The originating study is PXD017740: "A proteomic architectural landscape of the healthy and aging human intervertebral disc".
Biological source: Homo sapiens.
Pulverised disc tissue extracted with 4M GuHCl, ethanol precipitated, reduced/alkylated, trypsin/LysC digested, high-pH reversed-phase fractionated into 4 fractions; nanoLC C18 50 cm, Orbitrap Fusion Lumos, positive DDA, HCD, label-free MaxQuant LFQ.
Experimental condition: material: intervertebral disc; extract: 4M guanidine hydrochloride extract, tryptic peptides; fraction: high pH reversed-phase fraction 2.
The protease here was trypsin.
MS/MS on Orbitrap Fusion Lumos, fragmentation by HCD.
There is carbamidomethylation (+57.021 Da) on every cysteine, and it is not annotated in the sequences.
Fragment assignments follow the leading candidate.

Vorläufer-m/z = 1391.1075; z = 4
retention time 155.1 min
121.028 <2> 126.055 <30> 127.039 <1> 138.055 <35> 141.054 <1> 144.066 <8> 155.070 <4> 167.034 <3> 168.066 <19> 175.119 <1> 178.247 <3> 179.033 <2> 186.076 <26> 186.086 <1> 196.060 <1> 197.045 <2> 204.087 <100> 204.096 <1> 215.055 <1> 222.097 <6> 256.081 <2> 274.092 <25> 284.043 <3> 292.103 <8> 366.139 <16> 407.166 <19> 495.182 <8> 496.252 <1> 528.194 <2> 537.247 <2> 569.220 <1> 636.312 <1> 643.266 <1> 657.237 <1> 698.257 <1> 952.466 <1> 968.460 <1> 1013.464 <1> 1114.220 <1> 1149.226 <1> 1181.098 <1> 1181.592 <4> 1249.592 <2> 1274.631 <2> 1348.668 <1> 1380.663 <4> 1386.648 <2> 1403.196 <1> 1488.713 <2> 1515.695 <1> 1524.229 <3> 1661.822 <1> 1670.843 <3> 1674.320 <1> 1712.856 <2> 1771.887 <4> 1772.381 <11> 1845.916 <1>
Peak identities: -
Call: no reliable match
Measured neutral mass: 5560.401 Da